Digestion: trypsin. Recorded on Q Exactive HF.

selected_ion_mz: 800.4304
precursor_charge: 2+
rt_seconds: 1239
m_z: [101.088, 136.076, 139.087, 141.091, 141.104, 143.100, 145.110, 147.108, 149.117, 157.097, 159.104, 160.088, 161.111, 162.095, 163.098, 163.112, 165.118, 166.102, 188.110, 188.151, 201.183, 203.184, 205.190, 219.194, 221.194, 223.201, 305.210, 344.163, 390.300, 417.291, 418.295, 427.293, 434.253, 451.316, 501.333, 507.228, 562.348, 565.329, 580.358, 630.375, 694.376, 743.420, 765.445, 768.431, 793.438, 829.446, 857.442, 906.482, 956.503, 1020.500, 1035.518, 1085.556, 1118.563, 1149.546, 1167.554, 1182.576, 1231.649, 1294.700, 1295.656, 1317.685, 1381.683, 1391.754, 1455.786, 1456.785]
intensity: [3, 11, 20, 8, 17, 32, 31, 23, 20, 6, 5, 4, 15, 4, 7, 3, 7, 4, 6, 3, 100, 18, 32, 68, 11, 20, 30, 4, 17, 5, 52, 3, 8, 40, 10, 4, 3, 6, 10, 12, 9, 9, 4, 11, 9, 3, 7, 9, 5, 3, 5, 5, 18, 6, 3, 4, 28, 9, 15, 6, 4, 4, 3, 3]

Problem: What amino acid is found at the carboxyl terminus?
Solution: It is lysine (K).

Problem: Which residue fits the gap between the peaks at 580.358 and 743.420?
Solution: The separation is 163.062, consistent with tyrosine (Y) at residue mass 163.063.

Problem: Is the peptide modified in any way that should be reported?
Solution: Yes, specifically an iTRAQ 8-plex tag on the N-terminus, oxidation on M2 and an iTRAQ 8-plex tag on K7.

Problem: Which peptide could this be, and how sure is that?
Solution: (+304.21)-IM(+15.99)EYYEK(+304.21)
P(correct): 99%

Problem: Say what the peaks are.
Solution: y1 (451.316); y2 (580.358); y3 (743.420); y4 (906.482); y5 (1035.518); y6 (1182.576); b1 (418.295); b2 (565.329); b3 (694.376); b4 (857.442); b5 (1020.500); b6 (1149.546); y2-H2O (562.348); y6-CH4SO (1118.563); b2-CH4SO (501.333); b3-CH4SO (630.375); b4-CH4SO (793.438); b5-CH4SO (956.503); a1 (390.300); precursor-CH4SO(2+) (768.431); Y immonium (136.076); intact tag (305.210)

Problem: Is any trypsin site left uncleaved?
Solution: No missed cleavages.